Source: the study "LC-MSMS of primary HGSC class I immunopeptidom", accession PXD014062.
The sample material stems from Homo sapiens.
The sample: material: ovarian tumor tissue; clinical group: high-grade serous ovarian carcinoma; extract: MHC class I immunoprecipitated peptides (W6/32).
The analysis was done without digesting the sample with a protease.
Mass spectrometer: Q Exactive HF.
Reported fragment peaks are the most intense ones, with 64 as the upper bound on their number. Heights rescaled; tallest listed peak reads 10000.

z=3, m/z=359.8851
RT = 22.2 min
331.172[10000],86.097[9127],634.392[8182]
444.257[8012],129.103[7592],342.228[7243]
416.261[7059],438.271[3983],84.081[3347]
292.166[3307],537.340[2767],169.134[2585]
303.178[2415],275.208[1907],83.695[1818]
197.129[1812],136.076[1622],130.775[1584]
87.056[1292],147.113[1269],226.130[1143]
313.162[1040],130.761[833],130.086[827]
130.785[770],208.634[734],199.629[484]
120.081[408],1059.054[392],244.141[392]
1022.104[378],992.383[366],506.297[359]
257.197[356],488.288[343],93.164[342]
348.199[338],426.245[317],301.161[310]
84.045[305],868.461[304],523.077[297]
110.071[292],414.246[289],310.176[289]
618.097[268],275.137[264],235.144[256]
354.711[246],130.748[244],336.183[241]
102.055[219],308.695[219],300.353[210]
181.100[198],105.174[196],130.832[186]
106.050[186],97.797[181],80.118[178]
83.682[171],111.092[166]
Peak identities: 147.11 -> y(1) +K, 275.21 -> y(2) +K, 438.27 -> y(3) +Y, 537.34 -> y(4) +V, 634.39 -> y(5) +P, 244.14 -> b(2) +RS, 331.17 -> b(3) +S, 444.26 -> b(4) +I, 129.10 -> y(1)-H2O, 130.09 -> y(1)-NH3, 257.20 -> y(2)-H2O, 226.13 -> b(2)-H2O, 313.16 -> b(3)-H2O, 426.25 -> b(4)-H2O, 303.18 -> a(3), 416.26 -> a(4), 169.13 -> internal PV-CO, 197.13 -> internal PV, 292.17 -> internal YK, 488.29 -> internal PVYK, 84.08 -> Imm-K-NH3, 86.10 -> Imm-L/I, 136.08 -> Imm-Y
First choice: RSSIPVYKK, probability 99%
PTMs: none
Formula: C49H84N14O13
Share of listed intensity explained: 77%
Backbone bonds with an ion: 7 of 8
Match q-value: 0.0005
Protein: Protein sel-1 homolog 3 (SEL1L3, Q68CR1)
Organism: Homo sapiens
Precursor neutral mass: 1076.633 Da
Order not fixed by the main ion series: R1-S2